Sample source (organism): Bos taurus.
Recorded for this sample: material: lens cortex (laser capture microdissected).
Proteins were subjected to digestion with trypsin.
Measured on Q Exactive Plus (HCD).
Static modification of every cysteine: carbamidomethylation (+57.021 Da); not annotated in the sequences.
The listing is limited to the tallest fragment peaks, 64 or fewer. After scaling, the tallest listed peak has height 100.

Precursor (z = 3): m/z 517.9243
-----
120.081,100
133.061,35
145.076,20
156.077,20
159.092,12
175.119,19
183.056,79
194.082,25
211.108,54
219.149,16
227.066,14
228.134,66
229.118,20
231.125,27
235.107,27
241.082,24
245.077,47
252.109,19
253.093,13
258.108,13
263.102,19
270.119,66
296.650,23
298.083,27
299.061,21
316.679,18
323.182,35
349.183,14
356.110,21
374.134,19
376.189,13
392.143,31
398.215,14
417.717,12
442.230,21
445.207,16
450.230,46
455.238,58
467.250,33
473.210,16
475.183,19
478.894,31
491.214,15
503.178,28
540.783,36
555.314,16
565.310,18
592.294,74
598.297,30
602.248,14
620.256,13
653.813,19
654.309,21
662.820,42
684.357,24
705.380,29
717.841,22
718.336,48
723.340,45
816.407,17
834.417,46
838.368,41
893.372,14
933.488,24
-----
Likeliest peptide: VQEDFVEIHGKHN [high, 99%]
Mods: none
Chemical formula: C68H102N20O22
Calculated mass: 1550.7478 Da
Precursor error: +2.1 ppm
Matched intensity: 63%
Bond coverage: 11 of 12
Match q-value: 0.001
Protein match: Alpha-crystallin A chain (CRYAA, P02470)
Observed mass: 1550.751 Da
Residues the ladder does not order: V1-Q2
Peak identities: {"120.081": "Imm-F", "592.294": "y5", "228.134": "b2", "270.119": "y2", "455.238": "y4", "211.108": "b2-NH3", "718.336": "b6", "245.077": "int(ED)", "834.417": "y7", "662.820": "y11++", "540.783": "y9++", "323.182": "int(HGK)", "133.061": "y1", "467.250": "y8++", "392.143": "int(EDF)", "598.297": "y10++", "705.380": "y6", "235.107": "int(DF-CO)", "933.488": "y8", "296.650": "y5++", "717.841": "y12-H2O++", "654.309": "y11-NH3++", "229.118": "int(VE)", "374.134": "int(EDF-H2O)", "653.813": "y11-H2O++", "252.109": "y2-H2O", "263.102": "int(DF)", "816.407": "y7-H2O", "491.214": "int(EDFV)", "602.248": "b5-NH3", "398.215": "y3", "227.066": "int(ED-H2O)", "258.108": "int(QE)", "253.093": "y2-NH3", "376.189": "int(FVE)", "417.717": "y7++"}